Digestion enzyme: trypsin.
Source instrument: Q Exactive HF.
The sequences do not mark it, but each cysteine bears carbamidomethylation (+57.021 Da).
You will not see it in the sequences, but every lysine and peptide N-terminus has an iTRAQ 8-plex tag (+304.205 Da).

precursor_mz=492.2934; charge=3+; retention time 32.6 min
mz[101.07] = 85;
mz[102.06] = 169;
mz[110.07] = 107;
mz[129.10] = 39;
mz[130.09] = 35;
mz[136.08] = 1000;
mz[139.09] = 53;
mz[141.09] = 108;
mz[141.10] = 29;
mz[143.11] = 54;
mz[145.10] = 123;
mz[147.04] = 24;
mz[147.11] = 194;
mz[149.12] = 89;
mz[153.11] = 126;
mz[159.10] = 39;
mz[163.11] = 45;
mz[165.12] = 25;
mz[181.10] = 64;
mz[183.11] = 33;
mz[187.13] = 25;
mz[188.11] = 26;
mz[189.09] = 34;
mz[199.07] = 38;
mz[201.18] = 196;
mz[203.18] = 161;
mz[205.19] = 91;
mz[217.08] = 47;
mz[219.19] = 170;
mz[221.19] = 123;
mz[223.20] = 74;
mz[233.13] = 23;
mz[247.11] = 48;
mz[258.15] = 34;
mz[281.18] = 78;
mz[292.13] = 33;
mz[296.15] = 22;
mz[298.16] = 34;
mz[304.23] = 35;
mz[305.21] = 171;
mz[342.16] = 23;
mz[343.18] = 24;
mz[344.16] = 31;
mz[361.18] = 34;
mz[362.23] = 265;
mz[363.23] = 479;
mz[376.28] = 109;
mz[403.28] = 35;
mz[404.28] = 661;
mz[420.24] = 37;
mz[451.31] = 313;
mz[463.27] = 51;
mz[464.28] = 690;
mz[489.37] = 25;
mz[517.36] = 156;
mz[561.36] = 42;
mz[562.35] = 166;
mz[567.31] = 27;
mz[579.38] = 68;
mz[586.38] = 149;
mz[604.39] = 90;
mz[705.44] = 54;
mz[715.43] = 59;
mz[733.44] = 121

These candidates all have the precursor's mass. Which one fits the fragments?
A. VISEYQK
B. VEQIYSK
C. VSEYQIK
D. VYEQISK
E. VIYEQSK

A fits best.

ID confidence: 98%
Explained peaks: Q immonium = 101.07, E immonium = 102.06, Y immonium = 136.08, tag ion = 305.21, a1+ = 376.28, b1+ = 404.28, y1+ = 451.31, a2+ = 489.37, b2+ = 517.36, y2-H2O+ = 561.36, y2-NH3+ = 562.35, y2+ = 579.38, b3-H2O+ = 586.38, b3+ = 604.39, a4+ = 705.44, b4-H2O+ = 715.43, b4+ = 733.44